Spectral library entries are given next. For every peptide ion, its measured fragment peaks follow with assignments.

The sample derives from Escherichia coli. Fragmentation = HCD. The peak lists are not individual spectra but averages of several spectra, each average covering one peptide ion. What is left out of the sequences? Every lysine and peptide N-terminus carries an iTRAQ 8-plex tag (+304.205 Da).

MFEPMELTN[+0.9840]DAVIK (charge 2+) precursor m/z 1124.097
mz 104.0540 intens 350 immonium M
mz 110.0724 intens 820
mz 139.0879 intens 2357
mz 141.0942 intens 1361
mz 141.1037 intens 1227
mz 143.1013 intens 2507
mz 143.1117 intens 438
mz 145.1012 intens 2016
mz 145.1119 intens 1535
mz 147.1097 intens 2517
mz 149.1180 intens 2334
mz 157.0986 intens 1064
mz 159.1049 intens 346
mz 161.1119 intens 798
mz 163.0998 intens 447
mz 163.1126 intens 969
mz 166.1031 intens 998
mz 189.0713 intens 367
mz 201.1852 intens 6410
mz 203.1851 intens 1937
mz 205.1927 intens 1716
mz 219.1956 intens 4624
mz 221.1966 intens 1710
mz 223.2032 intens 1664
mz 233.1339 intens 517
mz 251.1446 intens 367
mz 259.0959 intens 851
mz 305.2123 intens 2949 whole tag
mz 323.2238 intens 1100
mz 353.1486 intens 448
mz 358.1464 intens 1025 int EPM
mz 408.2588 intens 1236 a1
mz 418.2990 intens 349
mz 429.1477 intens 814
mz 436.2542 intens 5781 b1
mz 450.3121 intens 331
mz 451.3198 intens 9999 y1
mz 550.3865 intens 1389
mz 555.3277 intens 943 a2
mz 558.1892 intens 367
mz 564.4030 intens 1485 y2
mz 583.3295 intens 2033 b2
mz 679.4360 intens 385
mz 684.3694 intens 1107 a3
mz 703.4001 intens 389
mz 712.3688 intens 5200 b3
mz 734.5078 intens 1371 y4
mz 849.5359 intens 1849 y5
mz 867.4996 intens 875
mz 888.3954 intens 449
mz 906.4149 intens 903
mz 964.5560 intens 1003 y6
mz 1069.4998 intens 1288 b6
mz 1106.5907 intens 2084
mz 1107.5815 intens 4699
mz 1108.5621 intens 1803
mz 1182.5833 intens 346 b7
mz 1183.5889 intens 359 b7 iso1
mz 1283.6307 intens 392 b8
mz 1398.7018 intens 485
mz 1514.6827 intens 402
mz 1535.8138 intens 375 y11
mz 1536.8358 intens 521 y11 iso1
mz 1943.9470 intens 1394
Chance of being right: 99%

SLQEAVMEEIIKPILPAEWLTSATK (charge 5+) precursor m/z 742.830
mz 101.0723 intens 2273 immonium Q
mz 102.0563 intens 3879 immonium E
mz 104.0542 intens 3842 immonium M
mz 110.0726 intens 1437
mz 130.0665 intens 2644
mz 132.0820 intens 1340
mz 136.0770 intens 2456
mz 139.0879 intens 1183
mz 141.1037 intens 2900 int PA-CO
mz 143.1011 intens 2012
mz 145.1016 intens 2912
mz 147.1092 intens 2091
mz 149.1179 intens 1224
mz 159.0932 intens 9999 immonium W
mz 166.1032 intens 1781
mz 169.0987 intens 2968 int PA
mz 183.1509 intens 3806 int PI-CO
mz 201.1850 intens 5336
mz 203.1856 intens 1265
mz 205.1922 intens 1346
mz 211.1460 intens 4909 int PI
mz 219.1950 intens 6137
mz 221.1960 intens 1354
mz 223.2027 intens 1645
mz 241.0840 intens 1100 int EE-H2O
mz 259.0947 intens 3967 int EE
mz 261.0933 intens 2693 int ME
mz 298.1431 intens 4826 int PAE
mz 305.2123 intens 4487 whole tag
mz 317.1994 intens 1250
mz 323.2223 intens 1748
mz 324.2318 intens 1798 int PIL
mz 374.2353 intens 1487
mz 381.7207 intens 3466
mz 388.2863 intens 1791
mz 390.1360 intens 1992 int MEE
mz 392.2458 intens 2563 b1
mz 417.2400 intens 3081
mz 451.3197 intens 8344 y1
mz 461.3044 intens 2966
mz 466.7743 intens 1835
mz 484.2246 intens 1815 int PAEW
mz 505.3317 intens 2861 b2
mz 550.3883 intens 1145
mz 552.3695 intens 6616 y2
mz 574.3914 intens 1323
mz 597.3108 intens 1365 int PAEWL
mz 621.3661 intens 1396 int PILPAE
mz 623.4082 intens 2824 y3
mz 633.3919 intens 2898 b3
mz 659.4808 intens 1101 int IIK
mz 710.4402 intens 3269 y4
mz 756.5297 intens 1074 int IIKP
mz 762.4357 intens 4331 b4
mz 793.4809 intens 1119 y5-H2O
mz 811.4874 intens 4587 y5
mz 833.4720 intens 7065 b5
mz 917.5733 intens 1105
mz 924.5752 intens 1023 y6
mz 932.5426 intens 6332 b6
mz 990.5758 intens 2048 b12++
mz 1048.6038 intens 1063
mz 1063.5826 intens 1317 b7
mz 1321.6814 intens 1566 b9
Chance of being right: 99%

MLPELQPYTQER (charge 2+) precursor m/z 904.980
mz 100.5582 intens 281
mz 101.0716 intens 589 immonium Q
mz 110.0721 intens 1398
mz 136.0762 intens 280 immonium Y
mz 139.0873 intens 1689
mz 140.0714 intens 335
mz 141.0941 intens 1036
mz 141.1032 intens 1190
mz 143.1004 intens 1803
mz 143.1102 intens 716
mz 145.1004 intens 1831
mz 145.1106 intens 1207
mz 147.1092 intens 1878
mz 149.1174 intens 1017
mz 157.0984 intens 527
mz 158.0828 intens 395
mz 158.0938 intens 734 y1-NH3
mz 159.1049 intens 672
mz 160.0888 intens 586
mz 161.1115 intens 798
mz 162.0954 intens 600
mz 163.0989 intens 1501
mz 163.1123 intens 1051
mz 165.1182 intens 997
mz 166.1023 intens 2390
mz 175.1199 intens 4548 y1
mz 201.1841 intens 4211
mz 203.1845 intens 1169
mz 205.1915 intens 1570
mz 219.1947 intens 2423
mz 221.1959 intens 516
mz 223.2023 intens 794
mz 227.1038 intens 839 int PE
mz 259.0951 intens 814
mz 261.1006 intens 289
mz 265.0844 intens 296
mz 304.2272 intens 553
mz 305.2112 intens 2445 whole tag
mz 323.2235 intens 1390
mz 340.1896 intens 718 int LPE
mz 392.2444 intens 492
mz 404.2812 intens 1341
mz 408.2574 intens 1496 a1
mz 435.2496 intens 490
mz 436.2525 intens 9999 b1
mz 451.3165 intens 1034
mz 468.2502 intens 640 int PELQ
mz 521.3444 intens 1626 a2
mz 527.2441 intens 501
mz 549.3382 intens 3532 b2
mz 776.3658 intens 613 y6-NH3
mz 793.3883 intens 1885 y6
mz 896.0001 intens 649
mz 921.4512 intens 600 y7
mz 1016.5790 intens 788 b6
mz 1034.5337 intens 1175 y8
mz 1260.6299 intens 6435 y10
mz 1373.7126 intens 2330 y11
mz 1504.7510 intens 3610
mz 1505.7542 intens 4162
mz 1590.7731 intens 519
mz 1591.7524 intens 294
mz 1664.8489 intens 290
mz 1668.8508 intens 297
Chance of being right: 99%